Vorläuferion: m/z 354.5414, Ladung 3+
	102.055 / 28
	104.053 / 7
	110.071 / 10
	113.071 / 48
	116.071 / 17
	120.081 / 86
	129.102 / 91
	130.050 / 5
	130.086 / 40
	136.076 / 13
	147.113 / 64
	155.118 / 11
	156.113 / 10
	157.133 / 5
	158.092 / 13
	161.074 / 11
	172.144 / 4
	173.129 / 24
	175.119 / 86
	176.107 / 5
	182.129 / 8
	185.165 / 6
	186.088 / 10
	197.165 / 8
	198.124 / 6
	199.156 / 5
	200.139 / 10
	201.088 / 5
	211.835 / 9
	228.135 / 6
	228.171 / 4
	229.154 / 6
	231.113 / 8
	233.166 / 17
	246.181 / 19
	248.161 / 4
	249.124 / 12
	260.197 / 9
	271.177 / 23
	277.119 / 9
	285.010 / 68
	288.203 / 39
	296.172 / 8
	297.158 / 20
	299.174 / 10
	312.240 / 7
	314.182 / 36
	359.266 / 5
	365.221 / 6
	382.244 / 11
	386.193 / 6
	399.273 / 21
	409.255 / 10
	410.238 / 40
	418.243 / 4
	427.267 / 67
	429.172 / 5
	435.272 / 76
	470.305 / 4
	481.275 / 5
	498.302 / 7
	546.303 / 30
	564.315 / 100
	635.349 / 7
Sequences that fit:
* KANLAEFIR (99%)
Mods: none; Chemical formula: C48H80N14O13; Error: -0.5 ppm; Share of listed intensity explained: 57%; Cleavages seen: 7 of 8; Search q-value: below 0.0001; Protein: Diacylglycerol kinase (dagK, O31502); Species: Bacillus subtilis; Residues whose order the peaks leave open: K1-A2
What each peak is:
	102.055 / 28 imm(E)
	104.053 / 7 n/a
	110.071 / 10 n/a
	113.071 / 48 n/a
	116.071 / 17 n/a
	120.081 / 86 imm(F)
	129.102 / 91 n/a
	130.050 / 5 n/a
	130.086 / 40 n/a
	136.076 / 13 n/a
	147.113 / 64 n/a
	155.118 / 11 n/a
	156.113 / 10 n/a
	157.133 / 5 n/a
	158.092 / 13 y1-NH3
	161.074 / 11 n/a
	172.144 / 4 a2
	173.129 / 24 n/a
	175.119 / 86 y1
	176.107 / 5 n/a
	182.129 / 8 b2-H2O
	185.165 / 6 n/a
	186.088 / 10 AN internal
	197.165 / 8 n/a
	198.124 / 6 n/a
	199.156 / 5 n/a
	200.139 / 10 b2
	201.088 / 5 AE internal
	211.835 / 9 n/a
	228.135 / 6 NL internal
	228.171 / 4 n/a
	229.154 / 6 n/a
	231.113 / 8 n/a
	233.166 / 17 n/a
	246.181 / 19 n/a
	248.161 / 4 n/a
	249.124 / 12 EF-CO internal
	260.197 / 9 n/a
	271.177 / 23 y2-NH3
	277.119 / 9 EF internal
	285.010 / 68 n/a
	288.203 / 39 y2
	296.172 / 8 b3-H2O
	297.158 / 20 b3-NH3
	299.174 / 10 n/a
	312.240 / 7 n/a
	314.182 / 36 b3
	359.266 / 5 n/a
	365.221 / 6 n/a
	382.244 / 11 n/a
	386.193 / 6 n/a
	399.273 / 21 a4
	409.255 / 10 b4-H2O
	410.238 / 40 b4-NH3
	418.243 / 4 y3-NH3
	427.267 / 67 b4
	429.172 / 5 n/a
	435.272 / 76 y3
	470.305 / 4 a5
	481.275 / 5 b5-NH3
	498.302 / 7 b5
	546.303 / 30 y4-H2O
	564.315 / 100 y4
	635.349 / 7 y5

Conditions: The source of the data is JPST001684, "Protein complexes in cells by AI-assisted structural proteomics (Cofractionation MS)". Organism of origin: Bacillus subtilis subsp. subtilis str. 168. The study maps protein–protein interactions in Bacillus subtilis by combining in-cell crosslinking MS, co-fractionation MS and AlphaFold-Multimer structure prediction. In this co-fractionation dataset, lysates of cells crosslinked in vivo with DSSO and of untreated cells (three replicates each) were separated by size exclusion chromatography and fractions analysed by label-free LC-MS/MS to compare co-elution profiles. Proteins were cut into peptides with trypsin. The peptides were measured on Q Exactive.